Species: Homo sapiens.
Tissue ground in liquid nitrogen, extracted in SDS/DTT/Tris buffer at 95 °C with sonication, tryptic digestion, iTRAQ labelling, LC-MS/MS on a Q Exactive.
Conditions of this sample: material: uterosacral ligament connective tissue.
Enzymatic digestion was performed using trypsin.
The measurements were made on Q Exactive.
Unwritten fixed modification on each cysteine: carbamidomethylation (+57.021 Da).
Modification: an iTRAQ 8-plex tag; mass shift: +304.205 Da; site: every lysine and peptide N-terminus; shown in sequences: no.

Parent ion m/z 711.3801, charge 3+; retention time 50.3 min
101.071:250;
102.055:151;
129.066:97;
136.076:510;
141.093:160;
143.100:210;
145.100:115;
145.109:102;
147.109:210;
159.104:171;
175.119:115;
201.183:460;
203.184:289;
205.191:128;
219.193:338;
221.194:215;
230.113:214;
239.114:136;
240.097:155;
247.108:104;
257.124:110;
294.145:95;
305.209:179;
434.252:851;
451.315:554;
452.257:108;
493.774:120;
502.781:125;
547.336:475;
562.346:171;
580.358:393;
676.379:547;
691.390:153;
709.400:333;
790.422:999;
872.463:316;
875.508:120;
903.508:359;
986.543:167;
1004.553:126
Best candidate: EIENLTQQYEEK
Confidence: 99%
Runners-up: nothing close
Mods: only the fixed ones
Explained intensity: 67%
Bond coverage: 10 of 11
Taxon: Homo sapiens
Labelled peaks:
imm Q 101.071
imm E 102.055
imm Y 136.076
int. TQ 230.113
int. QQ 257.124
cleaved tag 305.209
b1+ 434.252
y1+ 451.315
b2+ 547.336
y2-H2O+ 562.346
y2+ 580.358
b3+ 676.379
y3-H2O+ 691.390
y3+ 709.400
b4+ 790.422
y4+ 872.463
a5+ 875.508
b5+ 903.508
b6-H2O+ 986.543
b6+ 1004.553